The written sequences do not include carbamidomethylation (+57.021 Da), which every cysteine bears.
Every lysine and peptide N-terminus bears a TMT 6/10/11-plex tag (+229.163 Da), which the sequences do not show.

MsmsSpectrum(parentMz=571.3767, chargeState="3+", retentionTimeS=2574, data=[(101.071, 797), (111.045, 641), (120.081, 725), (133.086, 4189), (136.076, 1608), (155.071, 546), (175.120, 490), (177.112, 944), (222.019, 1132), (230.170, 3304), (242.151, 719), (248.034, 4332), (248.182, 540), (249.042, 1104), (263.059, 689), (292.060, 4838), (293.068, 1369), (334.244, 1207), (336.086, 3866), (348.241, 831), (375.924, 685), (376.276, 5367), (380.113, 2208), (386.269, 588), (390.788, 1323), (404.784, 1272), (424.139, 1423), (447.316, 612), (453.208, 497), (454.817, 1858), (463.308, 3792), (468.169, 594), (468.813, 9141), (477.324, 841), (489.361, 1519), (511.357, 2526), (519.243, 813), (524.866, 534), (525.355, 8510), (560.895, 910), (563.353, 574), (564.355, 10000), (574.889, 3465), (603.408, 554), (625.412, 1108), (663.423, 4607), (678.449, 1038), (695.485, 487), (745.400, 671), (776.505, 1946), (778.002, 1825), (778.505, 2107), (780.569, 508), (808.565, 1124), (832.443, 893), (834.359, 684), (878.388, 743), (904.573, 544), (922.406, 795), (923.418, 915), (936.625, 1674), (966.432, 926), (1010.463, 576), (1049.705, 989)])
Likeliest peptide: RPLVLQLVTSK (prob. 0.99)
PTMs: only the fixed ones
Chemical formula: C73[13C]8H144N18[15N]2O19
Monoisotopic mass: 1711.1126 Da
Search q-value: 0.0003
From protein: Dynamin-3 (Dnm3, Q8BZ98)
Position in protein: 67-77
Precursor neutral mass: 1711.108 Da
Fragment assignments: y3 = 564.355, b6++ = 468.813, b7++ = 525.355, y1 = 376.276, y4 = 663.423, y2 = 463.308, b8++ = 574.889, whole tag = 230.170, y5 = 776.505, b6 = 936.625, b5++ = 404.784, b5 = 808.565, b9++ = 625.412, b4-NH3 = 678.449, b7 = 1049.705, b4++ = 348.241, imm. Q = 101.071, int(LQ) = 242.151, b1 = 386.269, y6 = 904.573, a5 = 780.569

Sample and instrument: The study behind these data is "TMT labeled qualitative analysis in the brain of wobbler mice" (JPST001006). Origin (species): Mus musculus. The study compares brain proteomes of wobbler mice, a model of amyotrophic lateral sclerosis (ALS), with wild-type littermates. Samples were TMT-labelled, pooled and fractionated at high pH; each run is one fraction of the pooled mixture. Sample details: material: brain; tmt mix: wobbler and wild type; fraction: 12. Proteolysis was carried out with trypsin. The measurements were made on Q Exactive.